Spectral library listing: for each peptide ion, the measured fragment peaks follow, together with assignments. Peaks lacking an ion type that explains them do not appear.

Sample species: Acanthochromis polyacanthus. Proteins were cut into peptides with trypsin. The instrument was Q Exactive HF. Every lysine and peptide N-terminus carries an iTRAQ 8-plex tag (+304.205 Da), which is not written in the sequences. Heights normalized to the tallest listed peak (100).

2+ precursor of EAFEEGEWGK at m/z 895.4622
305.209 34 tag ion
434.252 100 b1
451.316 35 y1
505.287 44 b2
508.333 35 y2
624.359 14 a3
652.357 26 b3
694.416 26 y3
781.397 28 b4
880.478 15 y5
910.435 21 b5
1096.497 36 b7
1356.661 16 y9
Assignment confidence: 0.99

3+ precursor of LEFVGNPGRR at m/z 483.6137
102.055 17 imm(E)
112.087 22 imm(R-NH3)
175.119 100 y1
305.210 39 tag ion
311.183 11 int PGR
418.293 46 b1
468.268 26 y4-NH3
485.293 15 y4
547.337 73 b2
639.334 24 y6-NH3
656.355 18 y6
694.408 29 b3
Assignment confidence: 0.99

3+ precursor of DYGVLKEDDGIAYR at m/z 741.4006
136.076 21 imm(Y)
157.097 10 int GV
158.092 9 y1-NH3
175.119 54 y1
305.210 19 tag ion
321.157 12 y2-NH3
338.182 9 y2
392.192 8 y3-NH3
409.218 12 y3
420.238 100 b1
579.325 79 y5
583.300 12 b2
640.324 24 b3
694.353 38 y6
711.391 9 a4
739.391 31 b4
809.376 17 y7
852.477 13 b5
920.409 9 y8-H2O
938.420 17 y8
Assignment confidence: 0.99

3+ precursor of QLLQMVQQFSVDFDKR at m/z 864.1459
101.071 59 imm(Q)
175.119 63 y1
433.270 100 b1
546.359 46 b2
607.418 70 y2
659.438 64 b3
787.491 68 b4
1017.598 28 b6
1170.632 20 y7
Assignment confidence: 0.99